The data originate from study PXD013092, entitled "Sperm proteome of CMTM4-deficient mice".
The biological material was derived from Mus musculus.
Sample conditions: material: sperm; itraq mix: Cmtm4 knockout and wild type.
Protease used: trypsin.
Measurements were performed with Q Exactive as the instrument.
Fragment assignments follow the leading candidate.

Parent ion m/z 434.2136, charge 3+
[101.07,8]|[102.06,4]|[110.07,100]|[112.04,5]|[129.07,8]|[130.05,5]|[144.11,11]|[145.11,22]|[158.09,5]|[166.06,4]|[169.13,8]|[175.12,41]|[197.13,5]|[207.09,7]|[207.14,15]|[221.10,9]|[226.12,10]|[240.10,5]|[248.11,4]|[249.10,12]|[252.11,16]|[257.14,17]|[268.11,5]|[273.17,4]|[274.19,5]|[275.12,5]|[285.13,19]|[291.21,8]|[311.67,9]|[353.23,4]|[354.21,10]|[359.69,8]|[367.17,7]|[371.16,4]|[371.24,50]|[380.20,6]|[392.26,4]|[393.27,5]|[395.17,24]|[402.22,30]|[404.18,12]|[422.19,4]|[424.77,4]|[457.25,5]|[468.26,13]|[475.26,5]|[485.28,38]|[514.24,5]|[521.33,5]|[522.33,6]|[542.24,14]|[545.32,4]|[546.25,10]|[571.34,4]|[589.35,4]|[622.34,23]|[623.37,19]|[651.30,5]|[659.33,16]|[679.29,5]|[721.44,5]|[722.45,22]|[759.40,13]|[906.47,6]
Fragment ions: 175.12 (y1); 274.19 (y2); 371.24 (y3); 485.28 (y4); 311.67 (y5 2+); 759.40 (y6); 380.20 (y6 2+); 906.47 (y7); 130.05 (b1); 395.17 (b3); 542.24 (b4); 679.29 (b5); 158.09 (y1-NH3); 353.23 (y3-H2O); 354.21 (y3-NH3); 468.26 (y4-NH3); 240.10 (b2-H2O); 102.06 (a1); 367.17 (a3); 514.24 (a4); 651.30 (a5); 169.13 (internal PV-CO); 197.13 (internal PV); 252.11 (internal HN); 257.14 (internal HF-CO); 275.12 (internal HH); 285.13 (internal HF); 422.19 (internal HFH); 101.07 (imm(Q)); 110.07 (imm(H))
Assignment: [+42.0106]-SQHFHHNPVR (0.99)
Chemical formula: C57H81N21O15
Backbone bonds with an ion: 8 of 9
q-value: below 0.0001
Protein: Cation channel sperm-associated protein 3 (Catsper3, Q80W99)
Neutral mass: 1299.619 Da
Residues whose order the peaks leave open: Q2-H3